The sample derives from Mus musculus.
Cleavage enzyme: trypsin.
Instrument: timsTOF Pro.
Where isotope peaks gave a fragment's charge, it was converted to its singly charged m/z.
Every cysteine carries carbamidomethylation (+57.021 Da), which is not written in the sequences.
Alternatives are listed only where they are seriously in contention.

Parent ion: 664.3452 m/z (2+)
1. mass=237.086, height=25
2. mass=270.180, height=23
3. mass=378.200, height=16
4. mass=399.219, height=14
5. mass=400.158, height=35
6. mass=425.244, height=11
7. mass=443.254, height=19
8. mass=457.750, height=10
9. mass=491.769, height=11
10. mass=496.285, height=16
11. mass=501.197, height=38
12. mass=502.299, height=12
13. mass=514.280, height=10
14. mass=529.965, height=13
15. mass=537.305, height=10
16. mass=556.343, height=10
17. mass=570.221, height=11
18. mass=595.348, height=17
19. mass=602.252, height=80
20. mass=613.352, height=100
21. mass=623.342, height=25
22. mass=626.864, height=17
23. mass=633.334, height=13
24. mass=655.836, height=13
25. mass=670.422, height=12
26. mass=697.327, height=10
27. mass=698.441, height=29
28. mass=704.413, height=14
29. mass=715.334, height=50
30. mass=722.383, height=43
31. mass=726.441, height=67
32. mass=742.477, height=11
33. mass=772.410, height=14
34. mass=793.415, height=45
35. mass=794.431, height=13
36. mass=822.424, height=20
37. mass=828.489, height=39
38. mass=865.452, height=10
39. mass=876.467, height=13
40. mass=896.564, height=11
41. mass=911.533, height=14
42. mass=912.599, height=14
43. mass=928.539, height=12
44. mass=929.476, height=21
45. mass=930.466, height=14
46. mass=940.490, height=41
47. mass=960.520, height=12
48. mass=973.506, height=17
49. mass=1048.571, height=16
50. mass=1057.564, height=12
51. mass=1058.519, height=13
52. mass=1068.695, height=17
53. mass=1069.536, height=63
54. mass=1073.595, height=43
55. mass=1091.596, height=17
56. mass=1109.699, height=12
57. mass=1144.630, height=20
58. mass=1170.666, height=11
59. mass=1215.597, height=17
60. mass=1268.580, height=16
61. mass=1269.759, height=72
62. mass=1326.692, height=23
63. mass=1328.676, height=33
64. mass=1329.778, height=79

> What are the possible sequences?
GLVEK(hib)LTTYAM(ox)
Assignment confidence: highly likely
Alternatives: -

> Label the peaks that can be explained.
b5 at 613.352, y5 at 602.252, b6 at 726.441, y6 at 715.334, b9-H2O at 1073.595, y4 at 501.197, y3 at 400.158, a6 at 698.441, y2 at 237.086, b3 at 270.180, y7 at 929.476, b10-H2O at 1144.630, internal VEK(hib) at 443.254, b9 at 1091.596, b5-H2O at 595.348, b4 at 399.219, y8 at 1058.519, prec-NH3²⁺ at 655.836, b8 at 928.539, y6-H2O at 697.327, b9-H2O²⁺ at 537.305

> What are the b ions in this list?
b3, b4, b5, b6, b8 and b9.

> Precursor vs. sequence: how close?
With a calculated m/z of 664.3443, the error comes to +1.3 ppm.

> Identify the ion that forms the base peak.
The signal at m/z 613.352 is annotated b5: the first 5 residues (GLVEK), charge 1+.

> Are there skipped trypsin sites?
Missed cleavages: none.